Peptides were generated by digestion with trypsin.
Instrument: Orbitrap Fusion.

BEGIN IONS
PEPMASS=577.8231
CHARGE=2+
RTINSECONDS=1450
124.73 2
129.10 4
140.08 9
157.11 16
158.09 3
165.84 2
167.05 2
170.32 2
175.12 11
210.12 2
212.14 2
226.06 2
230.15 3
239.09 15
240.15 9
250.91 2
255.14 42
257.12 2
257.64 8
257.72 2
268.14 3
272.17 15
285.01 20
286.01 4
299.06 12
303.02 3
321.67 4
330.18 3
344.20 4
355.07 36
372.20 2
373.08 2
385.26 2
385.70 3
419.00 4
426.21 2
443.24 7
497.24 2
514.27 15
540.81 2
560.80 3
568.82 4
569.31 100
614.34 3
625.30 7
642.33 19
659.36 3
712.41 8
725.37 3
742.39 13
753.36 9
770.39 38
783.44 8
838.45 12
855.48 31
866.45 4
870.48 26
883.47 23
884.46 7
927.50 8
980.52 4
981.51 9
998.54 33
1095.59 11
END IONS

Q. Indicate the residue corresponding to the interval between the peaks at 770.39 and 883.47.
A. The interval measures 113.08 and matches leucine or isoleucine (L/I), residue mass 113.08.

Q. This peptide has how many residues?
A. It has 10 residues.

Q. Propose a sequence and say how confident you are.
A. RQSAAQQLPR [99%]

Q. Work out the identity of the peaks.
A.
157.11,y1-H2O
158.09,y1-NH3
175.12,y1
255.14,y2-NH3
257.12,int. QQ
257.64,b5²⁺
268.14,b2-NH3
272.17,y2
321.67,b6²⁺
344.20,a3
372.20,b3
385.26,y3
385.70,b7²⁺
426.21,b4-NH3
443.24,b4
497.24,b5-NH3
514.27,b5
568.82,prec-H2O²⁺
569.31,prec-NH3²⁺
614.34,a6
625.30,b6-NH3
642.33,b6
712.41,y6
742.39,a7
753.36,b7-NH3
770.39,b7
783.44,y7
855.48,a8
866.45,b8-NH3
870.48,y8
883.47,b8
980.52,b9
981.51,y9-NH3
998.54,y9

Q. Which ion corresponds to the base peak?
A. Peak at m/z 569.31, assigned prec-NH3²⁺: the whole peptide after loss of ammonia.

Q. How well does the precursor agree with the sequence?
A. Referenced to the computed m/z of 577.8231, the error is 0.0 ppm.